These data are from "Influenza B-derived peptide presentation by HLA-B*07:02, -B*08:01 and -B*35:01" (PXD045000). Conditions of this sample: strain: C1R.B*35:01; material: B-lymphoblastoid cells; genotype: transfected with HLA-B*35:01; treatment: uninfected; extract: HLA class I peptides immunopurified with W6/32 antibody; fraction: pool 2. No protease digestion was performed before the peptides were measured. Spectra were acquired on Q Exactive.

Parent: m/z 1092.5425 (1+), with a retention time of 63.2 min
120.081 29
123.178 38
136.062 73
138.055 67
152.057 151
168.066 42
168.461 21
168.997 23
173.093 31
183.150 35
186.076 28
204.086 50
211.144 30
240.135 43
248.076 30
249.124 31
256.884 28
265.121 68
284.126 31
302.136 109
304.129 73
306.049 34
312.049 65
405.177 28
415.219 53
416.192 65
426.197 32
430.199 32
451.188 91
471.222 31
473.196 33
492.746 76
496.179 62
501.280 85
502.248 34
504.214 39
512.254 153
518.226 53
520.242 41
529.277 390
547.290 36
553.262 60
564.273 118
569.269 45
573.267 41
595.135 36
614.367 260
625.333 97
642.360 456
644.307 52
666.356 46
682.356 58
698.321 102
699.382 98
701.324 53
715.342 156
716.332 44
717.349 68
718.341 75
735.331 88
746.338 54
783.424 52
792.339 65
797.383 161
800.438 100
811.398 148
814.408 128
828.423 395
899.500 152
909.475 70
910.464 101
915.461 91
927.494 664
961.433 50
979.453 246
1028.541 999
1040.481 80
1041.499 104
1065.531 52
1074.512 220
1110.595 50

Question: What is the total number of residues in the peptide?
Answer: Length: 10 residues.

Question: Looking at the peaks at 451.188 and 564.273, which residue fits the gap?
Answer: The difference is 113.085, which corresponds to leucine or isoleucine (L/I), residue mass 113.084.

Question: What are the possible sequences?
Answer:
1. IPFGNIGEVM[Oxidation] [0.99]

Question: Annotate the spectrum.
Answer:
| m/z | ion |
|---|---|
| 120.08 | imm. F |
| 183.15 | a2 |
| 211.14 | b2 |
| 265.12 | y2 |
| 416.19 | internal-PFGN |
| 451.19 | y4 |
| 501.28 | a5 |
| 512.25 | b5-NH3 |
| 529.28 | b5 |
| 564.27 | y5 |
| 614.37 | a6 |
| 625.33 | b6-NH3 |
| 642.36 | b6 |
| 682.36 | b7-NH3 |
| 699.38 | b7 |
| 735.33 | y7 |
| 811.40 | b8-NH3 |
| 828.42 | b8 |
| 899.50 | a9 |
| 909.48 | b9-H2O |
| 910.46 | b9-NH3 |
| 915.46 | y9-CH4SO |
| 927.49 | b9 |
| 979.45 | y9 |
| 1028.54 | precursor-CH4SO |

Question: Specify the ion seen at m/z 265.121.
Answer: m/z 265.121 = y2; the last 2 residues (VM), charge 1+.

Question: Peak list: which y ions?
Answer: y2, y4, y5, y7 and y9.

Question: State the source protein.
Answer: GPI ethanolamine phosphate transferase 3, catalytic subunit (PIGO, Q8TEQ8), residues 335 to 344.